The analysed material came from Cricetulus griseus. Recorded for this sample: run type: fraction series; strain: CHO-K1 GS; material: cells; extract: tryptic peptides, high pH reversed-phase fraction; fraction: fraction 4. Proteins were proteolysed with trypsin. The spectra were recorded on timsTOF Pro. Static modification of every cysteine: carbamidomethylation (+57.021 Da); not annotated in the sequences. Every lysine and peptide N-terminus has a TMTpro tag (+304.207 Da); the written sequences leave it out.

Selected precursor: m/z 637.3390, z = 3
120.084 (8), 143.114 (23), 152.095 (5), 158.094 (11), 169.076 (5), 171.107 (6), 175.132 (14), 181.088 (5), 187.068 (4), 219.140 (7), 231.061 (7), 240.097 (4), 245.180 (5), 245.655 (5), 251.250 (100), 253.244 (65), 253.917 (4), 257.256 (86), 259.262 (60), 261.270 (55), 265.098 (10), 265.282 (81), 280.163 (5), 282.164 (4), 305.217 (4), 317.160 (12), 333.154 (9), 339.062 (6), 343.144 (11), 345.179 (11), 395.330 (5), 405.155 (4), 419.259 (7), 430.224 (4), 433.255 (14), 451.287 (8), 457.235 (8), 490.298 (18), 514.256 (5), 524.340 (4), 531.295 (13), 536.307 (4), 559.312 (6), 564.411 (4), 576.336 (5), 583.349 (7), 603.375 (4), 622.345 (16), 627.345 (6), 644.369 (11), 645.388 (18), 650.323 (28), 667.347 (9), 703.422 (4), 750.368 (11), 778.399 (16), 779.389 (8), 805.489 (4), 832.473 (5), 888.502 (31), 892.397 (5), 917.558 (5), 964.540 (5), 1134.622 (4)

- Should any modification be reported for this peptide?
  No, none.

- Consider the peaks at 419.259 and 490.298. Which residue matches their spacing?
  Measured gap 71.039 versus residue mass 71.037: a match to alanine (A).

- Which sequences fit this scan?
  NACQMLMILGLEGR (prob. 99%)

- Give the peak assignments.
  {"y5": 531.295, "y6": 644.369, "y8": 888.502, "b1": 419.259, "b2": 490.298, "b3": 650.323, "b4": 778.399, "y1-NH3": 158.094, "y4-NH3": 457.235, "y5-NH3": 514.256, "y6-NH3": 627.345, "b5-NH3": 892.397, "a3": 622.345, "intact tag": 305.217}

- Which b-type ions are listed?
  b1, b2, b3 and b4.

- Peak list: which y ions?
  y5, y6 and y8.

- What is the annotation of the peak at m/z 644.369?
  m/z 644.369 is due to y6, that is, the last 6 residues (LGLEGR), charge 1+.